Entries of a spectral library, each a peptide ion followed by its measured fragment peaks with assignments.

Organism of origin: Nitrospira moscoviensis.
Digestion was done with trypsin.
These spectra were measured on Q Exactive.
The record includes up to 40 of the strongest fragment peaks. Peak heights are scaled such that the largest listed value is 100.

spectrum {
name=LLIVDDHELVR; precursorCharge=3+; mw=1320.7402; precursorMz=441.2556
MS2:
x 983.489; intensity 6
x 982.498; intensity 15; label y8
x 883.429; intensity 32; label y7
x 768.403; intensity 12; label y6
x 709.312; intensity 5
x 670.426; intensity 70
x 653.374; intensity 29; label y5
x 626.396; intensity 5
x 569.379; intensity 16
x 548.294; intensity 5; label y9²⁺
x 516.316; intensity 20; label y4
x 491.752; intensity 15; label y8²⁺
x 482.747; intensity 5; label y8-H2O²⁺
x 456.294; intensity 34
x 387.272; intensity 15; label y3
x 385.257; intensity 5
x 384.704; intensity 10; label y6²⁺
x 327.191; intensity 15; label y5²⁺
x 314.209; intensity 4
x 296.198; intensity 4
x 286.178; intensity 7
x 274.188; intensity 5; label y2
x 272.172; intensity 8
x 255.145; intensity 19
x 253.094; intensity 5; label int DH
x 241.142; intensity 4
x 227.176; intensity 26; label b2
x 215.140; intensity 8
x 213.160; intensity 28
x 199.181; intensity 86; label a2
x 197.079; intensity 9
x 187.145; intensity 18
x 185.165; intensity 100
x 175.119; intensity 25; label y1
x 143.118; intensity 5
x 136.076; intensity 6
x 129.103; intensity 13
x 123.081; intensity 6
x 120.081; intensity 13
x 110.072; intensity 18; label immonium H
}
Assignment confidence: high